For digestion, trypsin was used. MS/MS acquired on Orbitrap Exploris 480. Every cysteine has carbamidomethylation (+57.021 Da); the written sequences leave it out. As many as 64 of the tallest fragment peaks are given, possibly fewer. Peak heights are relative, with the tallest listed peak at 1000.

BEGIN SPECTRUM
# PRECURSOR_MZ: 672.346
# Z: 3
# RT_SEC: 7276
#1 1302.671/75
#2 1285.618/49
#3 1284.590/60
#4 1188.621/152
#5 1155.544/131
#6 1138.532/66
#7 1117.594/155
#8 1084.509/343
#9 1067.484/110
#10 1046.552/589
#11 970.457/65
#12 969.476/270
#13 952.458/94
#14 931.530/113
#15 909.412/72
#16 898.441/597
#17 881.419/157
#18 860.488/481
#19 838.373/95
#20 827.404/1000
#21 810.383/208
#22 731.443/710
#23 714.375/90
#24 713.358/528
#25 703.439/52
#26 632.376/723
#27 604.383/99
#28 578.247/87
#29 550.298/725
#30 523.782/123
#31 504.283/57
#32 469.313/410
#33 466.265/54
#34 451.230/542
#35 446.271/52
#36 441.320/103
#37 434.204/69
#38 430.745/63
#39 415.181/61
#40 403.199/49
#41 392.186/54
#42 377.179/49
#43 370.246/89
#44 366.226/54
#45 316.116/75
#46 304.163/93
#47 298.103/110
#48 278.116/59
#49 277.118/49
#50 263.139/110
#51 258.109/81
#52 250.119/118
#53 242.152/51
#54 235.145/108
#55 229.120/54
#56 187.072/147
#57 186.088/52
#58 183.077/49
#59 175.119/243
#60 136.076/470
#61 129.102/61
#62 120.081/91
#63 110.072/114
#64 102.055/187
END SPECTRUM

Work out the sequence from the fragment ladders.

The 3+ precursor ion, m/z 672.346, has neutral mass 2014.016 Da.

The y series is read from the C-terminus and starts from water plus a proton (19.018):
y1 175.119: +156.101 = R
y2 304.163: +129.044 = E
y3 451.230: +147.067 = F
y4 550.298: +99.068 = V
y5 713.358: +163.060 = Y
y6 827.404: +114.046 = N
y7 898.441: +71.037 = A
y8 969.476: +71.035 = A
y9 1084.509: +115.033 = D
y10 1155.544: +71.035 = A
y11 1284.590: +129.046 = E
Remaining mass between the last y ion and MH+: 730.43 = a gap, not read here

Beginning at a proton (1.007), read the b ions from the N-terminus:
b(n) 370.246: +369.239 = a gap, not read here
b(n) 469.313: +99.067 = V
b(n) 632.376: +163.063 = Y
b(n) 731.443: +99.067 = V
b(n) 860.488: +129.045 = E
b(n) 931.530: +71.042 = A
b(n) 1046.552: +115.022 = D
b(n) 1117.594: +71.042 = A
b(n) 1188.621: +71.027 = A
b(n) 1302.671: +114.050 = N

Result: [369.239 Da]VYVEADAANYVFER, incomplete where a mass is shown.

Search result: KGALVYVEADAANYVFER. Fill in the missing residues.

KGAL accounts for the 369.239 gap (calc. 369.238).
The peptide's calculated mass is 2014.016 Da.

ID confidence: almost certain
Peak identities: y1 175.119; y2 304.163; y3 451.230; y4 550.298; y5 713.358; y6 827.404; y7 898.441; y8 969.476; y9 1084.509; y10 1155.544; y11 1284.590; b4 370.246; b5 469.313; b6 632.376; b7 731.443; b7^2 366.226; b8 860.488; b8^2 430.745; b9 931.530; b9^2 466.265; b10 1046.552; b10^2 523.782; b11 1117.594; b12 1188.621; b13 1302.671; y3-17 434.204; y6-17 810.383; y7-17 881.419; y8-17 952.458; y9-17 1067.484; a5 441.320; a6 604.383; int. AN 186.088; int. AD 187.072; int. VE 229.120; int. VY-28 235.145; int. GAL 242.152; int. NY-28 250.119; int. ADA 258.109; int. VY 263.139; int. FE 277.118; int. NY 278.116; int. EAD-18 298.103; int. EAD 316.116; int. NYV 377.179; int. VEAD 415.181; Imm-E 102.055; Imm-F 120.081; Imm-Y 136.076